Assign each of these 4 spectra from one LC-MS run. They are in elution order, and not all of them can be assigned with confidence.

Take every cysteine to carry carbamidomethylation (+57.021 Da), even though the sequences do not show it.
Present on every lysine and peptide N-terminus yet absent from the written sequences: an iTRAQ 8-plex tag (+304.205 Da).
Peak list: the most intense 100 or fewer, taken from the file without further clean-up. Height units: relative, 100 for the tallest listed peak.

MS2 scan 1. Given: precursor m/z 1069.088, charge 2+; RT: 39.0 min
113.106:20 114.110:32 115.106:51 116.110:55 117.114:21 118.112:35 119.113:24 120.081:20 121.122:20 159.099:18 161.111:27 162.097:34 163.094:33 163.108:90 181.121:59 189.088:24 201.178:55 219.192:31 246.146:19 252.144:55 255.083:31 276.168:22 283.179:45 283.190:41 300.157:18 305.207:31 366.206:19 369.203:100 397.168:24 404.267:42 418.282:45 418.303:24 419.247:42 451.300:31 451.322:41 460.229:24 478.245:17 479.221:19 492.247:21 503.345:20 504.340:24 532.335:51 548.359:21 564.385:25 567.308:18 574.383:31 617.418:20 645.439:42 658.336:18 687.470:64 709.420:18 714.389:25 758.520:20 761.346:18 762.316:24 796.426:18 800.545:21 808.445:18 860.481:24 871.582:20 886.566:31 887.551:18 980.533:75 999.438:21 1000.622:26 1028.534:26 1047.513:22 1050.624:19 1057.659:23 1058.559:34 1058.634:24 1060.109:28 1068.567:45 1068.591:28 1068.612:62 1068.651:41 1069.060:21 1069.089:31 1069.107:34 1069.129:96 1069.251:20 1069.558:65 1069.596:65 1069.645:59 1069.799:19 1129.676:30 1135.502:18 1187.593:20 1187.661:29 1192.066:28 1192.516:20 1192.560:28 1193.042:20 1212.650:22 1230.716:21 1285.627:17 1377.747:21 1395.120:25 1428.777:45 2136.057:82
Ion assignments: none made
Proposed peptides: no confident match

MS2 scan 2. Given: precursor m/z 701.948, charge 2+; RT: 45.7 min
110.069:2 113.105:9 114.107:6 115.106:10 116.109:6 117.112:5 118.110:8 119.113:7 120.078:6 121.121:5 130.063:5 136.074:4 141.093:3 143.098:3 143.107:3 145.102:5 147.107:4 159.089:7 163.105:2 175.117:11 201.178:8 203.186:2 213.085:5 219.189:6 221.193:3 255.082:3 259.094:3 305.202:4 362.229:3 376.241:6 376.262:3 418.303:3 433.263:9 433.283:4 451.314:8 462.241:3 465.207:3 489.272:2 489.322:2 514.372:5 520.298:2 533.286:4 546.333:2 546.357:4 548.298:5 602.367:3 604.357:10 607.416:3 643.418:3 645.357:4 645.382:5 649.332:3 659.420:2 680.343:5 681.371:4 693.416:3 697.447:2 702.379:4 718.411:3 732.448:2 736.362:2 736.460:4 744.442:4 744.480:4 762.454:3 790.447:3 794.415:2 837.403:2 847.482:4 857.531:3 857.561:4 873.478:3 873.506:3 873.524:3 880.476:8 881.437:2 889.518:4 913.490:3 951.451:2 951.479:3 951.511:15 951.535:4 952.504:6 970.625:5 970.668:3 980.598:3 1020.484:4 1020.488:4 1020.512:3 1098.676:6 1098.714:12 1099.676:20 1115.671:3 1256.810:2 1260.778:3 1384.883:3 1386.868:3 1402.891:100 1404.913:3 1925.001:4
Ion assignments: 175.117 [y1]; 514.372 [y4]; 643.418 [y5]; 744.442 [y6]; 857.531 [y7]; 970.625 [y8]; 433.263 [b1]; 546.357 [b2]; 659.420 [b3]; 889.518 [b5]; 1115.671 [b7]; 1098.676 [b7-NH3]; 113.105 [tag reporter]; 114.107 [tag reporter]; 115.106 [tag reporter]; 116.109 [tag reporter]; 117.112 [tag reporter]; 118.110 [tag reporter]; 119.113 [tag reporter]; 121.121 [tag reporter]
Proposed peptides:
#1 QLLTEILLR, tentative, 50%

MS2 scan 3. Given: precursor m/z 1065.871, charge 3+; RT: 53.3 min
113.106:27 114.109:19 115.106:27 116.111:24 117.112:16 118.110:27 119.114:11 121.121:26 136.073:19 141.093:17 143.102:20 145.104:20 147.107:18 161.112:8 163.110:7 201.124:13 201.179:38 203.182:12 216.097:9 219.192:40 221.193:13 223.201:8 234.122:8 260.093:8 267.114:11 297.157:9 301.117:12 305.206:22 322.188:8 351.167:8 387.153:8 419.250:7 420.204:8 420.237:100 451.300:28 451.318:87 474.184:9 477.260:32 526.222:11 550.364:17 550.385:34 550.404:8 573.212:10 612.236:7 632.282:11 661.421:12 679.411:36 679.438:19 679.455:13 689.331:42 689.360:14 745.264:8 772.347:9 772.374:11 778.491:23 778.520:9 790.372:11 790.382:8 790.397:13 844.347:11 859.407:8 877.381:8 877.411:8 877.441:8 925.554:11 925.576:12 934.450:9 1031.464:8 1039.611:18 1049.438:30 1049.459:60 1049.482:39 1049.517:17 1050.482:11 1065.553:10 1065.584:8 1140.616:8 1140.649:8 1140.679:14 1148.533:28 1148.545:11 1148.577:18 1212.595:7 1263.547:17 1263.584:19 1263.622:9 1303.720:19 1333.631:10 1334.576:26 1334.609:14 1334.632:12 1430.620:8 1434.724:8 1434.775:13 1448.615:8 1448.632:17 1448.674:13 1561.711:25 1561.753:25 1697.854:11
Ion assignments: none made
Proposed peptides: no confident match

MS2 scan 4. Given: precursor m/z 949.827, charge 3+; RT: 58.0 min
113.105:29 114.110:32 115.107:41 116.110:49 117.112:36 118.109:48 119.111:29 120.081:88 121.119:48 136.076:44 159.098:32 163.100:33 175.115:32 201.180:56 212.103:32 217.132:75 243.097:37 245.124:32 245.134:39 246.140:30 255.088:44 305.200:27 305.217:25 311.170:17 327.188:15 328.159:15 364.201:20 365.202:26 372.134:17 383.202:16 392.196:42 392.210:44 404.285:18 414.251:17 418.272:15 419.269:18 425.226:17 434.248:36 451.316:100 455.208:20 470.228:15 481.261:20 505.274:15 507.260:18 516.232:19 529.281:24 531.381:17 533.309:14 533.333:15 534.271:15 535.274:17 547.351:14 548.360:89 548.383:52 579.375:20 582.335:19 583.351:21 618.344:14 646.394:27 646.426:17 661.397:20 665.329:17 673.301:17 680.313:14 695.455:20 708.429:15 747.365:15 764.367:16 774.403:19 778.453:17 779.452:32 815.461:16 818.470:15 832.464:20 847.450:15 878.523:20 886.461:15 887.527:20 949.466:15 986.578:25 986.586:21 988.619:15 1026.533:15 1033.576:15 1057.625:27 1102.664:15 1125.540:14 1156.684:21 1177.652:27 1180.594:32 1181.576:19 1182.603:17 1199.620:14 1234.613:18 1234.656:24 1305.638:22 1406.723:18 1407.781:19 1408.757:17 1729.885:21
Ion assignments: none made
Proposed peptides: none found
Part of the spectrum fits: VEPGSIVAVFGLGTVGLAVAEGAK [z=3] - 451.316 [y1]; 579.375 [y3]; 779.452 [y5]; 878.523 [y6]; 986.586 [b7]; 1057.625 [b8]; 1156.684 [b9]

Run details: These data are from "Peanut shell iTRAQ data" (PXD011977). Sample from Arachis hypogaea. Conditions of this sample: run type: fraction series; material: shell; extract: high-pH reversed-phase peptide fraction; itraq channels: mixed treatment conditions. enzyme=trypsin. Mass spectrometer: TripleTOF 5600.